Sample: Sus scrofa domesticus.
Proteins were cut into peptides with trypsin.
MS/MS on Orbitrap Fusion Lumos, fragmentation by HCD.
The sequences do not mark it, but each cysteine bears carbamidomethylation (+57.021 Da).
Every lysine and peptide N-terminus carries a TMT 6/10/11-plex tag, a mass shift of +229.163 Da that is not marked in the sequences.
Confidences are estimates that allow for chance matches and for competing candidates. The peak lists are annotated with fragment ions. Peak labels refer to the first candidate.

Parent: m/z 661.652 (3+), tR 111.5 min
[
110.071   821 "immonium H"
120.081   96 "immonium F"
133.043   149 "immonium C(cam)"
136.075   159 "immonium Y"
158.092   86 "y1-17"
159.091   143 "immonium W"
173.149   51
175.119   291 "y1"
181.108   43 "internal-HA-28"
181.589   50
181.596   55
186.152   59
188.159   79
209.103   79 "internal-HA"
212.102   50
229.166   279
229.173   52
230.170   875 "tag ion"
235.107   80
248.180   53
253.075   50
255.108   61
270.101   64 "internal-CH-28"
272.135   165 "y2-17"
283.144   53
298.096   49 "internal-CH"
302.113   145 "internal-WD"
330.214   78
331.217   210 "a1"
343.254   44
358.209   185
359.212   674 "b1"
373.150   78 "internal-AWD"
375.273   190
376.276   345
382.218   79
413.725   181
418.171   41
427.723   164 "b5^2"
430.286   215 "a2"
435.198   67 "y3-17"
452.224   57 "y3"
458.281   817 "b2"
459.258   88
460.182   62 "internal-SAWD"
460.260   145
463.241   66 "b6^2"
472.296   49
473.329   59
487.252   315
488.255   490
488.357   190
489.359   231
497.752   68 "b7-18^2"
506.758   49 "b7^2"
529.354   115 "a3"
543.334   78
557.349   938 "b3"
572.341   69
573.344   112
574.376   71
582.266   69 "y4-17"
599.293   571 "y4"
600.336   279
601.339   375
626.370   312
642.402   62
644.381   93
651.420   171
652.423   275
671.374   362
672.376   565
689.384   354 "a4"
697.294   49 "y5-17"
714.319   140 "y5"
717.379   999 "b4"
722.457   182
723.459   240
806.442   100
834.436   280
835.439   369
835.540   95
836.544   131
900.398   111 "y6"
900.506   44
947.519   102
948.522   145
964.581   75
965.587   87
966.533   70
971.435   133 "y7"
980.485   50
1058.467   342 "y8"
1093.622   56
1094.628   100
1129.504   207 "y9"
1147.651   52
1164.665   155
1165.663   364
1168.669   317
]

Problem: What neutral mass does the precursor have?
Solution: 1981.934 Da; that is (m/z − 1.00728) times 3.

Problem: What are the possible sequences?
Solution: EVVCHASAWDFYNR
Match probability: 0.99
Likely co-fragmented peptide: EELAYLK, 2+, precursor 662.40. Ions: y1 376.276, b2 488.255, y2 489.359, b3 601.339, y3 652.423, b4 672.376, y4 723.459, b5 835.439, y5 836.544, b6 948.522, y6 965.587